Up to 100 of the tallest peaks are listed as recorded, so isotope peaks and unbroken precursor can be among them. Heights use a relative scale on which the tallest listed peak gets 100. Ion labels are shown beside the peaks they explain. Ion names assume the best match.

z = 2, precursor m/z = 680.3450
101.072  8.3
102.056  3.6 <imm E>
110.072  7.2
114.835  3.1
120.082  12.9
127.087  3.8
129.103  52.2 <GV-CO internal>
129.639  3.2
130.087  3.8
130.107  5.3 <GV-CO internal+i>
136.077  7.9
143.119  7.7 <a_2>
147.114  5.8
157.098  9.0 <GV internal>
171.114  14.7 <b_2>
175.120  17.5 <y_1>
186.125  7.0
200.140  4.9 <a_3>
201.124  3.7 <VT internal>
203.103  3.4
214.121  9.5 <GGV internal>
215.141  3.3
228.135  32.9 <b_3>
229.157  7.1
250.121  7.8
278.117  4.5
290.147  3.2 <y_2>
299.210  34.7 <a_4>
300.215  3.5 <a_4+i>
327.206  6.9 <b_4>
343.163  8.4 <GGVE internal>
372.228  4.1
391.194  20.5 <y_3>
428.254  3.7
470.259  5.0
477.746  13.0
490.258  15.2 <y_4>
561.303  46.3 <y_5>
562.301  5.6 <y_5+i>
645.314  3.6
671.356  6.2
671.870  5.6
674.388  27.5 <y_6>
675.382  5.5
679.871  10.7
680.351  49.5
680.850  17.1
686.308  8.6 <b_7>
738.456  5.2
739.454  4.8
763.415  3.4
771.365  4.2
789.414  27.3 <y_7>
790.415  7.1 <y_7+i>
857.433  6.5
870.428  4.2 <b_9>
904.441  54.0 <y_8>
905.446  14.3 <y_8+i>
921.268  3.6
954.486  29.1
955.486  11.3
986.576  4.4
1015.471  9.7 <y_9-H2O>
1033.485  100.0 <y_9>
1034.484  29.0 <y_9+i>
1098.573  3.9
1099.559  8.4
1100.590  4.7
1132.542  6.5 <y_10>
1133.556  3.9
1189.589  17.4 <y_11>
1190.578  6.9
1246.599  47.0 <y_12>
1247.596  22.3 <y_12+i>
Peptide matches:
- IGGVEDDIAVTDR (99%)
Molecular formula: C56H94N16O23
Source protein: Fructose-bisphosphate aldolase, class II (SAMN02745219_02846, A0A1M6KCB1)
Residues: 138-150
Observed mass: 1358.675 Da

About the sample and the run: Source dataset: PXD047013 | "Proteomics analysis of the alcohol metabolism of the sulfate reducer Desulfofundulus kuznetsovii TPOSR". The biological material was derived from Desulfofundulus sp. TPOSR. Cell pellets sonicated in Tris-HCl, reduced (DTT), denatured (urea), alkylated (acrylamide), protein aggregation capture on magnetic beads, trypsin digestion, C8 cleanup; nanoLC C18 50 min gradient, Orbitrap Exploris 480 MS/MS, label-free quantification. Sample details: strain: TPOSR (DSM 110707); genome: GCF_011393055.1; material: cells; treatment: methanol (20 mM) as electron donor; time: mid-exponential phase. The proteins had been digested by trypsin. The peptide ions were fragmented by HCD; the mass spectrometer was Orbitrap Exploris 480.